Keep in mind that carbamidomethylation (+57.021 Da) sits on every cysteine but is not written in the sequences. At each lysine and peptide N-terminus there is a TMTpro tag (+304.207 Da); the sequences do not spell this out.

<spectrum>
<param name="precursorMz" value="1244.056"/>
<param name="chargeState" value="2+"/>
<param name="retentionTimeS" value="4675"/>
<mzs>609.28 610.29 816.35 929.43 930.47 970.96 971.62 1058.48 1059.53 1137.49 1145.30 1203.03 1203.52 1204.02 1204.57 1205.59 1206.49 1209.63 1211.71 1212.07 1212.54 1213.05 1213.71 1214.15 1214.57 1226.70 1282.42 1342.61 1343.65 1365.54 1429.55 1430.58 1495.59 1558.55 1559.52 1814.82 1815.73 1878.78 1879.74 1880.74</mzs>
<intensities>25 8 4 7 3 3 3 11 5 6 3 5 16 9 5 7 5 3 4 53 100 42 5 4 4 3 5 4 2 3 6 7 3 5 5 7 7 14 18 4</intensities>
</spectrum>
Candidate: SFNYIEFHCNM(+15.99)DGYVDR 0.90
Molecular formula: C103[13C]7H156N26[15N]2O34S2 | Matched intensity: 31% | Cleavages seen: 6 of 16 | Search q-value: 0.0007 | Neutral mass: 2486.097 Da | Order taken from the database: S1-Y4, C9-D12, G13-R17
Peak assignments: 609.28 -> y5; 1145.30 -> y9; 1282.42 -> y10; 1429.55 -> y11; 1558.55 -> y12; 816.35 -> b4; 929.43 -> b5; 1058.48 -> b6; 1205.59 -> b7; 1342.61 -> b8; 1878.78 -> b12; 610.29 -> y5+i; 930.47 -> b5+i; 1059.53 -> b6+i; 1206.49 -> b7+i; 1343.65 -> b8+i; 1559.52 -> y12+i; 1879.74 -> b12+i

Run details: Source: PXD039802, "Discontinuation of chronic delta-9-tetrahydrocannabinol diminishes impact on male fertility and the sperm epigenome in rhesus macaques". In terms of species, the sample is from Macaca mulatta. Sample conditions: run type: fraction series; material: seminal fluid; mixed conditions: pre-THC, moderate THC, heavy THC and post-discontinuation samples plus pooled reference. Peptides were produced with trypsin as the protease. Mass spectrometer: Orbitrap Fusion. Fragment tolerance: 0.5 m/z.